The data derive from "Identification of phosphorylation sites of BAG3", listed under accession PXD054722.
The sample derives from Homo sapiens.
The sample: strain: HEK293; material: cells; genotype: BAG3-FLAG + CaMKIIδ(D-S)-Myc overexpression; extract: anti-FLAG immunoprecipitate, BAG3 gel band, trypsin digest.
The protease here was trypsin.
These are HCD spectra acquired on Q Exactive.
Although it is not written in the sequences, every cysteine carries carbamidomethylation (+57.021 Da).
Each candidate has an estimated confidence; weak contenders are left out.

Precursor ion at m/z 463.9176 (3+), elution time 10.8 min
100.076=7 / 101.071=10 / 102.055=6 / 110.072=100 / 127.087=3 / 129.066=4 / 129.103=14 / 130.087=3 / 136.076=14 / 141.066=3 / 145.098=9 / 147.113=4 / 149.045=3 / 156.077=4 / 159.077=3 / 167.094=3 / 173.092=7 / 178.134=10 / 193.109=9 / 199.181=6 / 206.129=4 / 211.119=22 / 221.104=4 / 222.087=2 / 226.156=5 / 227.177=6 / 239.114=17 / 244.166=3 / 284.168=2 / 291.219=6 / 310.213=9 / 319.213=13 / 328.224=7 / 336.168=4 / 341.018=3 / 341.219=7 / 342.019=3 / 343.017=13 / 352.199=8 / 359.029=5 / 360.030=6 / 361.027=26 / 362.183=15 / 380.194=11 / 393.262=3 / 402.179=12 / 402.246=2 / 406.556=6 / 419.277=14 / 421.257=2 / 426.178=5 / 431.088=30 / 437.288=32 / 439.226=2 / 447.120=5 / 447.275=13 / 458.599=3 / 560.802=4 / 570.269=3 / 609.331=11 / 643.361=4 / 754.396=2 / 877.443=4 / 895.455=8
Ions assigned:
imm(E)	102.055
y1-H2O	129.103
y1-NH3	130.087
a2	145.098
y1	147.113
b2	173.092
y2-H2O	226.156
y2	244.166
y3	341.219
y12^3	406.556
y9-H2O^2	439.226
y11^2	560.802
y12^2	609.331
y9-H2O	877.443
y9	895.455
Putative peptide: ATPPKPGEAEAPPK
Probability correct: 0.90
Alternatives: none found
Theoretical neutral mass: 1388.7300 Da; Share of listed intensity explained: 16%; Source protein: BAG family molecular chaperone regulator 3 (BAG3, O95817); Residues: 405-418; Observed mass: 1388.731 Da; Termini: one end was not made by the enzyme; Order not fixed by the main ion series: A1-T2, P4-K5, P6-A11